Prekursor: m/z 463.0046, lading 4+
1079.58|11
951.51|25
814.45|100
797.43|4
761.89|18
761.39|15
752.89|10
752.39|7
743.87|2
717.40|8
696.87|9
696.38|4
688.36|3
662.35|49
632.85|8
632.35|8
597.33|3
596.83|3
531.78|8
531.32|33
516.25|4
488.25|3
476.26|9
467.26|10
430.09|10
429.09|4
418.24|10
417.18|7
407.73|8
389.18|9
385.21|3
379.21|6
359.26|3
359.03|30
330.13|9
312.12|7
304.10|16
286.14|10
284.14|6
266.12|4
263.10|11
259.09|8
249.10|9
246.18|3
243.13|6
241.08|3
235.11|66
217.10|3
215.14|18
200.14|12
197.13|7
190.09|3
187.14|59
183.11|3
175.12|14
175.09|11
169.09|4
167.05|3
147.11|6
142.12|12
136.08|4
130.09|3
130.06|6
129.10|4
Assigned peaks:
* 175.12 = y1 +R
* 418.24 = y3 +KD
* 531.32 = y4 +I
* 717.40 = y5 +W
* 814.45 = y6 +P
* 407.73 = y6²⁺
* 951.51 = y7 +H
* 476.26 = y7²⁺
* 1079.58 = y8 +Q
* 596.83 = y9²⁺ +L
* 632.35 = y10²⁺ +A
* 696.87 = y11²⁺ +E
* 761.39 = y12²⁺ +E
* 215.14 = b2 +IT
* 797.43 = y6-NH3
* 467.26 = y7-H2O²⁺
* 531.78 = y8-NH3²⁺
* 688.36 = y11-NH3²⁺
* 752.39 = y12-H2O²⁺
* 752.89 = y12-NH3²⁺
* 197.13 = b2-H2O
* 187.14 = a2
* 241.08 = EE-H2O internal
* 243.13 = IE internal
* 259.09 = EE internal
* 266.12 = QH internal
* 284.14 = PW internal
* 312.12 = EEA-H2O internal
* 330.13 = EEA internal
* 379.21 = LQH internal
* 597.33 = y9²⁺ isotope
* 632.85 = y10²⁺ isotope
* 761.89 = y12²⁺ isotope
Peptide call: ITIEEALQHPWIKDR
Certainty: confident, 99%
Matched intensity: 59%
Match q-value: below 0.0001
Protein's organism: Mytilus edulis
Order not fixed by the main ion series: I1-T2, K13-D14

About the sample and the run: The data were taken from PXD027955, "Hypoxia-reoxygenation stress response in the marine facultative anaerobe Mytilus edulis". Material from Mytilus edulis was analysed. Experimental condition: material: digestive gland mitochondria; extract: phosphoprotein enrichment; treatment: normoxic control. Cleaved with trypsin. Spectrometer: Q Exactive.